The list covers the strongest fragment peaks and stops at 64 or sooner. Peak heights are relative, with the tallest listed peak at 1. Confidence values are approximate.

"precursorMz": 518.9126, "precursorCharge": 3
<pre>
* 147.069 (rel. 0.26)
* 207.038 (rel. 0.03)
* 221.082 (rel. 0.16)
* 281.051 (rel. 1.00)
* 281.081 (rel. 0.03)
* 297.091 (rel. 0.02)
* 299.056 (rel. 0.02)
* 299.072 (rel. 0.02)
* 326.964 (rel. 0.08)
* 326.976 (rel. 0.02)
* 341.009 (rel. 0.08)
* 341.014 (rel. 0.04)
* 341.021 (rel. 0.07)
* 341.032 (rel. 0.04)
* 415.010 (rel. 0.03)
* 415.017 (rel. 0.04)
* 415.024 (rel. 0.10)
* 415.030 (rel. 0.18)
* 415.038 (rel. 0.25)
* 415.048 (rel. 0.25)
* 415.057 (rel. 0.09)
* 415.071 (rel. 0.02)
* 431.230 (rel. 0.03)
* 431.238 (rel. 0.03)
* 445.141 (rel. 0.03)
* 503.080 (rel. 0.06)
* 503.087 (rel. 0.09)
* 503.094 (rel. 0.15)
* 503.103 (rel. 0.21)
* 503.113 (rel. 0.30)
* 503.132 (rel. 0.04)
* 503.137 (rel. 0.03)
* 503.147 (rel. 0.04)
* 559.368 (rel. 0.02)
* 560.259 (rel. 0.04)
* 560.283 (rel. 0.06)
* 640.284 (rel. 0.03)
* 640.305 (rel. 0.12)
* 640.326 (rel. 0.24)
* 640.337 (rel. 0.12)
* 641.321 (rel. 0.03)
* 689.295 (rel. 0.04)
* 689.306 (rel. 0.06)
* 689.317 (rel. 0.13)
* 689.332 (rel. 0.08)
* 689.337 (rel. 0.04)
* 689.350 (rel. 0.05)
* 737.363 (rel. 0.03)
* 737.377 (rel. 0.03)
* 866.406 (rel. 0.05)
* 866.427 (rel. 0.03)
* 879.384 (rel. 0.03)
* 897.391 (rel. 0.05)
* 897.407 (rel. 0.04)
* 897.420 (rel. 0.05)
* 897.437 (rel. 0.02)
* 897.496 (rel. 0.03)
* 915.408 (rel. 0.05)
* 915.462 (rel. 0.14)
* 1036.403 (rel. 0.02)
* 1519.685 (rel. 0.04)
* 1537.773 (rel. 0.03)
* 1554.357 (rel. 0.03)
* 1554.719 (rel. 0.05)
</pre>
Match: FHLAGNPEEEQRQ, 65%
Peak labels: y3 431.238; y4 560.283; y5 689.317; y7 915.408; b6 640.326; b7 737.377; b8 866.406; y7-H2O 897.407

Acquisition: The sample originates from Gossypium hirsutum. The study developed an alkaline extraction with an acidified ethanol gossypol-removal step to make a cottonseed meal protein isolate fit for human food. Label-free shotgun proteomics compared the isolate before and after gossypol removal, with three biological replicates each. Digestibility fractions from an in vitro pepsin and trypsin/chymotrypsin assay were also profiled. Recorded for this sample: material: cottonseed meal protein isolate; treatment: gossypol removal (phosphoric acid in ethanol). For digestion, trypsin was used. Tandem mass spectra were obtained on TripleTOF 6600.